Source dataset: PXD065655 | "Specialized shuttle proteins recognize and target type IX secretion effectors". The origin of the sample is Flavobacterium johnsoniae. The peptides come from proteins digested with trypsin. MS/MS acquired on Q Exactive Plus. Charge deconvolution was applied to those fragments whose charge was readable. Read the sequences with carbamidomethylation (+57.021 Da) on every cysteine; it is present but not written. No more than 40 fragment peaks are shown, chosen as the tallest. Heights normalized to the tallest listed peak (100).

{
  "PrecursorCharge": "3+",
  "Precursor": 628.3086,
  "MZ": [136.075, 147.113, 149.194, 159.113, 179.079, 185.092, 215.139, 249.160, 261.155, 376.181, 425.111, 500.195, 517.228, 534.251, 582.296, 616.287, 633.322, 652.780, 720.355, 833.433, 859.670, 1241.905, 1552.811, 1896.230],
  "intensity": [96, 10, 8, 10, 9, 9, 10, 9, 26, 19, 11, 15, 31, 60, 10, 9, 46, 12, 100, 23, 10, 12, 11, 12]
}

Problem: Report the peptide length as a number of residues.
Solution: Its length is 18 residues.

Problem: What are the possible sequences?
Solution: SSENVVSPSYLSVSADNK, probability 0.99

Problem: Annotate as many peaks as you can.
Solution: immonium Y (136.08); y(1) (147.11); int(SP) (185.09); y(2) (261.16); y(3) (376.18); b(5)-NH3 (500.20); b(5) (517.23); y(5) (534.25); b(6) (616.29); y(6) (633.32); y(7) (720.36); y(8) (833.43)